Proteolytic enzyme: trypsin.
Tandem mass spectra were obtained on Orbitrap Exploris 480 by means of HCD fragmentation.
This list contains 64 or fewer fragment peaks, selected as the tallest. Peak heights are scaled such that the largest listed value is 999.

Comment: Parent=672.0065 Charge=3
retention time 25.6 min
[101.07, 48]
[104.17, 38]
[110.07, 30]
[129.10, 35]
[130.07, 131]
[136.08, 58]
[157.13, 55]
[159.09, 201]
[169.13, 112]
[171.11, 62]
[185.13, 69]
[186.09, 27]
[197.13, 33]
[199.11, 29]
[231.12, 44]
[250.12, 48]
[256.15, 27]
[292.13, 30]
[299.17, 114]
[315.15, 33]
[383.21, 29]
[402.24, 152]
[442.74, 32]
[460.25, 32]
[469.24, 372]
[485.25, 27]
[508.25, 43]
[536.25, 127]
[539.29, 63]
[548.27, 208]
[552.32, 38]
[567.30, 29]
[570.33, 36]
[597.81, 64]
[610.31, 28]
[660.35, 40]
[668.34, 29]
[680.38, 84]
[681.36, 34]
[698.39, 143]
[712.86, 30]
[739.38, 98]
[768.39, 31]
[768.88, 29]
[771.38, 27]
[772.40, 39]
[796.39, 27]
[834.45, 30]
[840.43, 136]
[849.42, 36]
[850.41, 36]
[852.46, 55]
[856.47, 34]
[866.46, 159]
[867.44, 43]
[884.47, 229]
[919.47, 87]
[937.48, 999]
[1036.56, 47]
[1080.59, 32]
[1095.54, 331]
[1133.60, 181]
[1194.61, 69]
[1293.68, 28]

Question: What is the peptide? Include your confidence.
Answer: IANYQMVVPTTWNHSPR
P(correct): 0.99
Also possible: nothing close

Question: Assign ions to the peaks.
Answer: y5+ 610.31, y6+ 796.39, y9+ 1095.54, y9++ 548.27, y10+ 1194.61, y10++ 597.81, y11+ 1293.68, y12++ 712.86, b2+ 185.13, b3+ 299.17, b8+ 919.47, y14-H2O++ 849.42, a2+ 157.13, immonium Q 101.07, immonium H 110.07, immonium Y 136.08, immonium W 159.09

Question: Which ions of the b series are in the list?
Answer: b2, b3 and b8.